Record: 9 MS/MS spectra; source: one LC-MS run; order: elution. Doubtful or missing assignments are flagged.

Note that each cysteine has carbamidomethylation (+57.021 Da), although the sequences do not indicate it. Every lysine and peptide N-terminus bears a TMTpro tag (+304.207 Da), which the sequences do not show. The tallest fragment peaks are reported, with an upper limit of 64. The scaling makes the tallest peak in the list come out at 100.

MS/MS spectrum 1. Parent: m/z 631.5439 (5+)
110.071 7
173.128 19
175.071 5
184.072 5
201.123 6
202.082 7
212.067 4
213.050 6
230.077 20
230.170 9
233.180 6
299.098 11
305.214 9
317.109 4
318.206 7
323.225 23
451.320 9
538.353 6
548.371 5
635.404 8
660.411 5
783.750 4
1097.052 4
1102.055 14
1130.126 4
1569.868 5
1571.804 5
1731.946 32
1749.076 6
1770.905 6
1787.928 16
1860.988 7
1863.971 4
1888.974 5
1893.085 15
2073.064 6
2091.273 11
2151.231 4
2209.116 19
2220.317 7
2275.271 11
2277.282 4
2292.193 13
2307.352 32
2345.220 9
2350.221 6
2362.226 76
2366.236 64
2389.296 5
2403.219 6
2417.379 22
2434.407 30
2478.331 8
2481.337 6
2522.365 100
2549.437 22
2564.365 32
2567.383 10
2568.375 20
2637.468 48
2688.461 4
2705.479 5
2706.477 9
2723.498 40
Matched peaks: no assignments
Call: unassigned

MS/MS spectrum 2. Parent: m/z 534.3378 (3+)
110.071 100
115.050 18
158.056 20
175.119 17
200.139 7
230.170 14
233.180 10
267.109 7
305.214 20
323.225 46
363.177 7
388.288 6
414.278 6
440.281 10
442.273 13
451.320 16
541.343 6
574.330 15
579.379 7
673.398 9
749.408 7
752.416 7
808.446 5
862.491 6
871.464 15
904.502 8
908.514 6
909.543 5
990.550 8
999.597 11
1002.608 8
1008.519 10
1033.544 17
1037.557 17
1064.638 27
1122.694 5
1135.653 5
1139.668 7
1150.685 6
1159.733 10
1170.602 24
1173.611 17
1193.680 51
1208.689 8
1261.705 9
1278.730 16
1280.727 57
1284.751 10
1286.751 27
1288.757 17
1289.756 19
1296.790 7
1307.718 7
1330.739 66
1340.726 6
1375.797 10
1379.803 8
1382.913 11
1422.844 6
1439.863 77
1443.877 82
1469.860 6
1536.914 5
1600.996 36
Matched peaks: no assignments
Call: unassigned

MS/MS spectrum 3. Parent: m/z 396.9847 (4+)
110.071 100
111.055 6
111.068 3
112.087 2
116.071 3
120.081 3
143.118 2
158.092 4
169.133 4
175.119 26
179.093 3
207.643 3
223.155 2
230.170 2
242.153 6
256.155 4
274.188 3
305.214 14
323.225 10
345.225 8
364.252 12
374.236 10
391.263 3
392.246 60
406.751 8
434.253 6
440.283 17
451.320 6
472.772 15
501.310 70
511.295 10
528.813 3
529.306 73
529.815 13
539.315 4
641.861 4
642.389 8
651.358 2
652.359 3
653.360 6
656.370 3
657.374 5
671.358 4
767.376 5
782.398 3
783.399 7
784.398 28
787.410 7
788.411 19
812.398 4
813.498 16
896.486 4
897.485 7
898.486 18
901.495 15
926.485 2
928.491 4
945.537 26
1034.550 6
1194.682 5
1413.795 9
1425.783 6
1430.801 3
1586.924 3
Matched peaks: no assignments
Call: no reliable match

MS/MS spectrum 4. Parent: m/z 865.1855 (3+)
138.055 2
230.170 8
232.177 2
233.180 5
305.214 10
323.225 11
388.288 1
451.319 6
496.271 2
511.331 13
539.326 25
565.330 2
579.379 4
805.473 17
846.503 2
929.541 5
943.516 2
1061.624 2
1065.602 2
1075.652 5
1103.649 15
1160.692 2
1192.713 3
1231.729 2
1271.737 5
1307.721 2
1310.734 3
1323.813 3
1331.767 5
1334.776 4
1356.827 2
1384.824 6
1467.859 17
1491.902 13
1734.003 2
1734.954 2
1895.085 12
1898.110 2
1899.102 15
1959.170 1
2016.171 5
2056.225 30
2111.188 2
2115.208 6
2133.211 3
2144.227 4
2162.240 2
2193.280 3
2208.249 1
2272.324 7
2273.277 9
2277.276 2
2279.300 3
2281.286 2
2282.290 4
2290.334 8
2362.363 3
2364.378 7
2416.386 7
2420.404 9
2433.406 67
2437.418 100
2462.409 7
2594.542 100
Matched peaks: no assignments
Call: no confident match

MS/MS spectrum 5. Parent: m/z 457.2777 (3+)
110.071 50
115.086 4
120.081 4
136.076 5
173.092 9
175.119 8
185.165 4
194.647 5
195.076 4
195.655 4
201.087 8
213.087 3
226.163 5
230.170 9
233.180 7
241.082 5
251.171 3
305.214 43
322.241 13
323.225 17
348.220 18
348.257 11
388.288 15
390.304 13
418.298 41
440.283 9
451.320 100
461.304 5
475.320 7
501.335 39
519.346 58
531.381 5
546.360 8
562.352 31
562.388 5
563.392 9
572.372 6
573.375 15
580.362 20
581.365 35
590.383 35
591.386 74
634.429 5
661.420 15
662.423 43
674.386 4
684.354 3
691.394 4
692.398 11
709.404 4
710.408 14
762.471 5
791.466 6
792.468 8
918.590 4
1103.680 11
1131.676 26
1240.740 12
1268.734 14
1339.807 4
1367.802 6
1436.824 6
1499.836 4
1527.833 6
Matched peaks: 451.320: y1 | 226.163: y1(2+) | 580.362: y2 | 709.404: y3 | 418.298: b1 | 661.420: b4 | 562.352: y2-H2O | 691.394: y3-H2O | 390.304: a1 | 305.214: cleaved tag
Call: LAATEEK
Probability: 0.30
Runners-up: LATAEEK (prob. 0.15)
The peaks leave doubt about the order of one residue pair.

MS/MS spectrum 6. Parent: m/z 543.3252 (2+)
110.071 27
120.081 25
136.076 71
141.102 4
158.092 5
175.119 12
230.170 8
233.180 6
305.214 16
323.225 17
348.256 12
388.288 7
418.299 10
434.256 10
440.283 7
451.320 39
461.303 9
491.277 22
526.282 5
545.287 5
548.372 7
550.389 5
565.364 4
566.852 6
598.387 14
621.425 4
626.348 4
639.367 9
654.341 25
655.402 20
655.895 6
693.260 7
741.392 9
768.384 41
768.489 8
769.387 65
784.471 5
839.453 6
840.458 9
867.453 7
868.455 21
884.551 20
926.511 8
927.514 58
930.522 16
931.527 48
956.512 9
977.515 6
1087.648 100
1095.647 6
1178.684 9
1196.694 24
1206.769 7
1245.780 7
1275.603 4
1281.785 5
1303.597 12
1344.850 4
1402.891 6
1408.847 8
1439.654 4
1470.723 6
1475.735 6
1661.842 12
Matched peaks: no assignments
Call: none found

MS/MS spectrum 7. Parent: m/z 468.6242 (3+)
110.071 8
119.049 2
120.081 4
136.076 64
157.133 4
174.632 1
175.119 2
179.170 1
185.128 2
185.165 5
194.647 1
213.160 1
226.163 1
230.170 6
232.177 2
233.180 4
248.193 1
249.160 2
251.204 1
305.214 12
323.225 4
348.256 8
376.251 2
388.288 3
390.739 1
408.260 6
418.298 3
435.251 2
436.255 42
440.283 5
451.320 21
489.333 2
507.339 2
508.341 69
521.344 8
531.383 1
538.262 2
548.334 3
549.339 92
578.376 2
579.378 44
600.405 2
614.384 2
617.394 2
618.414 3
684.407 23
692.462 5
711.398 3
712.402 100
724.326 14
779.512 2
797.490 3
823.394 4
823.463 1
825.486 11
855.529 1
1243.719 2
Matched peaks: no assignments
Call: not identified

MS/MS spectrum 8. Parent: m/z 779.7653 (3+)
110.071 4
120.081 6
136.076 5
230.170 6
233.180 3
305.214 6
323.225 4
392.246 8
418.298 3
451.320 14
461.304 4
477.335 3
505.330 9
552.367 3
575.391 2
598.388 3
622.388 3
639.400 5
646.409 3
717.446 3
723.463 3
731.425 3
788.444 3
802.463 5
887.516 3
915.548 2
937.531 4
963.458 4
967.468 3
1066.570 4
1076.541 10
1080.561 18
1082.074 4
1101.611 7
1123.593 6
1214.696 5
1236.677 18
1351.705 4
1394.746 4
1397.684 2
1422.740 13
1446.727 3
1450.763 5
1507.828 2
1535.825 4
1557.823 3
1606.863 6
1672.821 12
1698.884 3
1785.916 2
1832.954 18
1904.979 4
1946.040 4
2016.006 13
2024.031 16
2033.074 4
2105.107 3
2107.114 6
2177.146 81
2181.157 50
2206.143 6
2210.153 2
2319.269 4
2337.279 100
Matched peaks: no assignments
Call: no confident match

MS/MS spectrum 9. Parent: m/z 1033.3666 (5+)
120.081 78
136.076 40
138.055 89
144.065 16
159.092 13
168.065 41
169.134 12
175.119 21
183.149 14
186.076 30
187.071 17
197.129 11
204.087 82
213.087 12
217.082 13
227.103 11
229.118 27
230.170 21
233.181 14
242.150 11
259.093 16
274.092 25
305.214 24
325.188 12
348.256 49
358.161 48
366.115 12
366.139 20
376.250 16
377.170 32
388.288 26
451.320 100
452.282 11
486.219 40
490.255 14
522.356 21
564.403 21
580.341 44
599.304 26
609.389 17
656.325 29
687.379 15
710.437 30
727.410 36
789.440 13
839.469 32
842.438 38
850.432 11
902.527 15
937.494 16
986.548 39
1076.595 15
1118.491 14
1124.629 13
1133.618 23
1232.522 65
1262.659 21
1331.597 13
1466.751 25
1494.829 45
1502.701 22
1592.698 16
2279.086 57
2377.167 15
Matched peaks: no assignments
Call: not identified

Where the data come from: Species: Rattus norvegicus. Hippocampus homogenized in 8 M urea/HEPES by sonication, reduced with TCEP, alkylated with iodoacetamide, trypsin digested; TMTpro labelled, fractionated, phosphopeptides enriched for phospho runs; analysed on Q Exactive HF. Conditions of this sample: material: hippocampus; time: aged (70 weeks old at start); tmt mix: ethanol gavage and water gavage rats; fraction: 24. Digestion protease: trypsin. Spectrometer: Q Exactive HF.